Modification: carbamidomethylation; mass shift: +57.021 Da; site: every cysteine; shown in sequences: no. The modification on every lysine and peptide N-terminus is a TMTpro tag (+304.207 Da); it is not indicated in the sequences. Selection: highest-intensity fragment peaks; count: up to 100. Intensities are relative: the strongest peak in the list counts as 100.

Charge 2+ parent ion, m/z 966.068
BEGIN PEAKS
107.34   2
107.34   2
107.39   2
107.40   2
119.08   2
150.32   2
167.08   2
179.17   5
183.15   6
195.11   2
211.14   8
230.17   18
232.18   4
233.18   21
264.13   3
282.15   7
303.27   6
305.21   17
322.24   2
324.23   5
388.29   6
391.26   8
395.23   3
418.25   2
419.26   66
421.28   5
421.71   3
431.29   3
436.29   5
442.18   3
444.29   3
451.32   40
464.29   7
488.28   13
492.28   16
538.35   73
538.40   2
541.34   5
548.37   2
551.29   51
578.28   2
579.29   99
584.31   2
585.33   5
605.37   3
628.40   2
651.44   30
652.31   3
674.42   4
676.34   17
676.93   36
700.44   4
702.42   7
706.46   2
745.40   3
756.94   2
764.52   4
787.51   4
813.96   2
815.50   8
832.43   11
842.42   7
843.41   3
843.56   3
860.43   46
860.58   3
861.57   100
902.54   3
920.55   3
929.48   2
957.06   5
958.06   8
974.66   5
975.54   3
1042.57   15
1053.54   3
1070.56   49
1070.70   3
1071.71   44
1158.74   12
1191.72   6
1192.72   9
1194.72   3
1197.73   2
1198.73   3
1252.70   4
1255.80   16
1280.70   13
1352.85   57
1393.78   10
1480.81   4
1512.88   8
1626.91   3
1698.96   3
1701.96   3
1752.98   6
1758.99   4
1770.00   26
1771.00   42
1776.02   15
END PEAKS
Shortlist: {"NCPPSPLPLISK": "99%"}
Formula: C75[13C]14H149N17[15N]4O23S
Backbone bonds with an ion: 11 of 11
Source protein: MAP7 domain-containing protein 3 (MAP7D3, Q8IWC1)
Location: 520-531
Precursor neutral mass: 1930.121 Da
Interpreted peaks: {"internal-PL-28": 183.15, "internal-PP": 195.11, "internal-PL": 211.14, "internal-PPS-18": 264.13, "internal-PPS": 282.15, "whole tag": 305.21, "internal-LPL": 324.23, "a1": 391.26, "internal-PSPL": 395.23, "b1": 419.26, "internal-PLPL": 421.28, "internal-CPPS": 442.18, "y1": 451.32, "internal-PPSPL": 492.28, "y2": 538.35, "a2": 551.29, "b2": 579.29, "internal-PSPLPL": 605.37, "y9^2": 628.40, "y3": 651.44, "b3": 676.34, "y10^2": 676.93, "y11^2": 756.94, "y4": 764.52, "a5": 832.43, "b5-18": 842.42, "y5-18": 843.56, "b5": 860.43, "y5": 861.57, "precursor-18^2": 957.06, "y6": 974.66, "a7": 1042.57, "b7-17": 1053.54, "b7": 1070.56, "y7": 1071.71, "y8": 1158.74, "a9": 1252.70, "y9": 1255.80, "b9": 1280.70, "y10": 1352.85, "b10": 1393.78, "b11": 1480.81, "y11": 1512.88}

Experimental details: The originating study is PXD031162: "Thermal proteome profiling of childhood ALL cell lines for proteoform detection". Organism(s): Homo sapiens. Experimental condition: material: cells; health: childhood B cell precursor acute lymphoblastic leukemia; extract: soluble protein after heat treatment; fraction: 57. Peptides were generated by digestion with trypsin. Instrument: Q Exactive HF; fragmentation: HCD.